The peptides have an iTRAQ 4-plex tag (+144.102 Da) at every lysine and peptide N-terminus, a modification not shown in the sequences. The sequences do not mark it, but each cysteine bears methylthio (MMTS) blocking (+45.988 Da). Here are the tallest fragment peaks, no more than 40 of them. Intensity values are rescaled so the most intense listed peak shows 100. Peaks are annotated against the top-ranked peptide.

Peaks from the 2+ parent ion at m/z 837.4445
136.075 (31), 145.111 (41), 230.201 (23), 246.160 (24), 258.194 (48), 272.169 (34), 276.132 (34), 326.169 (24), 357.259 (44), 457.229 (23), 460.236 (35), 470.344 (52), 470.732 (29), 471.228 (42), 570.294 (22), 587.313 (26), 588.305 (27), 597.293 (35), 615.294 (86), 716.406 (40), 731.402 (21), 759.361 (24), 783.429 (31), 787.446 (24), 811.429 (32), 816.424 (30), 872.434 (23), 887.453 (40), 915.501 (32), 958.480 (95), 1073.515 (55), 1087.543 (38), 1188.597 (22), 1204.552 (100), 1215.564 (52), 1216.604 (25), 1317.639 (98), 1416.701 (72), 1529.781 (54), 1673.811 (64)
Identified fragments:
m/z 816.42: y8
m/z 887.45: y9
m/z 958.48: y10
m/z 1073.52: y11
m/z 1204.55: y12
m/z 1317.64: y13
m/z 1416.70: y14
m/z 258.19: b1
m/z 357.26: b2
m/z 470.34: b3
m/z 716.41: b5
m/z 787.45: b6
m/z 915.50: b8
m/z 471.23: y10-NH3++
m/z 230.20: a1
Peptide matches:
#1 LVLMDAAGLAAEEAR [99%]
Share of listed intensity explained: 48% | Protein match: MBL fold metallo-hydrolase (DN052_09730, A0A2W1K1W4) | Protein positions: 94-108 | Measured neutral mass: 1672.874 Da | Residues whose order the peaks leave open: L9-R15

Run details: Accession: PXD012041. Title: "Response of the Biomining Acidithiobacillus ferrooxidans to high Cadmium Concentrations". Organism of origin: Acidithiobacillus ferrooxidans ATCC 53993. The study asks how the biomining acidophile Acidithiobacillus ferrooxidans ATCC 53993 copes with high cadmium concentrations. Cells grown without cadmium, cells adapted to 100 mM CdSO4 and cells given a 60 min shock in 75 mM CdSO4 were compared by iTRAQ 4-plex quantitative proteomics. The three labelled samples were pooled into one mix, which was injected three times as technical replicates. Enzyme: trypsin. The instrument used was TripleTOF 5600.